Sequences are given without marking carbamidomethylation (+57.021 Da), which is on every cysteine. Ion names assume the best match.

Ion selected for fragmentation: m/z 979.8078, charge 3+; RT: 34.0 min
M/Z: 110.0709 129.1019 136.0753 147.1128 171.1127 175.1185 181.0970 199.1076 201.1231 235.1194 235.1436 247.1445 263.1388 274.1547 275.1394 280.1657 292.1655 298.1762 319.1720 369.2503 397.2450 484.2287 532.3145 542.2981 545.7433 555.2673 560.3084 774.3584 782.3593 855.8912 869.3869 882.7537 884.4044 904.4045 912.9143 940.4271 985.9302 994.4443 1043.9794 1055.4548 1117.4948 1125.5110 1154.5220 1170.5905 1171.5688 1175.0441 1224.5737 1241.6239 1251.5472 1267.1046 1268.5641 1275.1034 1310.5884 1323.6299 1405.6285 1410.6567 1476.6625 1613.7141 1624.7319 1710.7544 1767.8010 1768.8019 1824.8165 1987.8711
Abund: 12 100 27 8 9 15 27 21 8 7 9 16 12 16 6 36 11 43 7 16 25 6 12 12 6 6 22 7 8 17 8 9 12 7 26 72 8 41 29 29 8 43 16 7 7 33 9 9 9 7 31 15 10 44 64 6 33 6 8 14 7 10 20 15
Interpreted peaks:
m/z 940.43: y8
m/z 1405.63: y12
m/z 1323.63: y24²⁺
m/z 1125.51: y20²⁺
m/z 298.18: int(PTV)
m/z 994.44: y18²⁺
m/z 280.17: int(PTV-H2O)
m/z 1175.04: y21²⁺
m/z 1476.66: y13
m/z 1268.56: y11
m/z 1055.45: y9
m/z 1043.98: y19²⁺
m/z 181.10: int(PT-H2O)
m/z 136.08: immonium Y
m/z 912.91: y17²⁺
m/z 397.25: int(PTVV)
m/z 560.31: int(PTVVY)
m/z 199.11: int(PT)
m/z 1824.82: y17
m/z 855.89: y15²⁺
m/z 1154.52: y10
m/z 274.15: b2-H2O
m/z 1987.87: y18
m/z 1275.10: y23²⁺
m/z 175.12: y1
m/z 263.14: int(VY)
m/z 110.07: immonium H
m/z 884.40: y16²⁺
m/z 292.17: b2
m/z 1768.80: y16 M+1
m/z 171.11: int(PT-CO)
m/z 1251.55: y11-NH3
m/z 1224.57: y22²⁺
m/z 882.75: y24³⁺
m/z 235.14: int(VY-CO)
m/z 782.36: y6
m/z 201.12: int(TV)
m/z 985.93: y18-NH3²⁺
m/z 869.39: y7
m/z 1767.80: y16
m/z 904.40: y17-NH3²⁺
m/z 319.17: y3
m/z 1171.57: b21²⁺
m/z 235.12: int(PH)
m/z 1613.71: y14
m/z 275.14: b2-NH3
Top hit: KYPTVVYVYGGPHAHNVDASWNYGSR
Certainty: 0.99
Competing matches: none found
PTMs: none | Monoisotopic mass: 2936.3994 Da | Precursor error: +0.7 ppm | Explained intensity: 78% | Backbone bonds with an ion: 22 of 25 | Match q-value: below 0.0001

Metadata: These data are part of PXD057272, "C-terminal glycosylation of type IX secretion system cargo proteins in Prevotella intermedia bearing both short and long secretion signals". The biological material was derived from Prevotella intermedia ATCC 25611 = DSM 20706. Conditions of this sample: strain: ATCC 25611; medium: brain-heart infusion and tryptic soy broth with hemin, vitamin K and cysteine; time: 24 h growth. The proteins had been digested by trypsin. Source instrument: Orbitrap Fusion Lumos.